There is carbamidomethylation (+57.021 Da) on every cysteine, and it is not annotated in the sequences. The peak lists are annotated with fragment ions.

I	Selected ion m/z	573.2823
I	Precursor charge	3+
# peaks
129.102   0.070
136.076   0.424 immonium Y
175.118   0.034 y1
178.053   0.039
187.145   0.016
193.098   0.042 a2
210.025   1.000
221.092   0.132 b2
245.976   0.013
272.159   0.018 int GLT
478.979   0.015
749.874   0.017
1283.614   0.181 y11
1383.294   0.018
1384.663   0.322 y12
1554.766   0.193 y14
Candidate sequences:
1. YGLTGMYNRVSETAR	90%
Chemical formula: C73H116N22O24S | Monoisotopic mass: 1716.8254 Da | Intensity explained: 53% | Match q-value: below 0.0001 | From protein: Ketol-acid reductoisomerase (NADP(+)) (ilvC, A0A060HPS6) | Precursor neutral mass: 1716.825 Da | Order not fixed by the main ion series: G5-A14

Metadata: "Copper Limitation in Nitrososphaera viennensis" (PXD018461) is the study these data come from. The sample material stems from Nitrososphaera viennensis EN76. The protein sample was treated with trypsin for digestion. Instrument | Q Exactive Plus. Peaks come from MaxQuant's processed lists, in which most multiply charged fragments are given as 1+.